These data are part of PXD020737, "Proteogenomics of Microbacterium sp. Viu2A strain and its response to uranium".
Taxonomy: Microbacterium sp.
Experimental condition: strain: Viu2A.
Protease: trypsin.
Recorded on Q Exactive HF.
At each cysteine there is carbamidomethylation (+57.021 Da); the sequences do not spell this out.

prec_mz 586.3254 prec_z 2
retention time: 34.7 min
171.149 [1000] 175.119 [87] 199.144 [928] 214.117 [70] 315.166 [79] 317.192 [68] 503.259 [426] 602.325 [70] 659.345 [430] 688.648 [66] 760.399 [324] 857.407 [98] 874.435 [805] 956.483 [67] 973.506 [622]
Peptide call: VVVNTGVGEAAR (confident)
Monoisotopic mass: 1170.6357 Da | Mass error: +0.5 ppm | Explained intensity: 99% | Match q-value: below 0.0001 | Order not fixed by the main ion series: G8-E9
Fragment matches: 171.149 is a2, 175.119 is y1, 199.144 is b2, 214.117 is int(VN), 315.166 is int(VNT), 317.192 is y3, 503.259 is y5, 602.325 is y6, 659.345 is y7, 760.399 is y8, 857.407 is y9-17, 874.435 is y9, 956.483 is y10-17, 973.506 is y10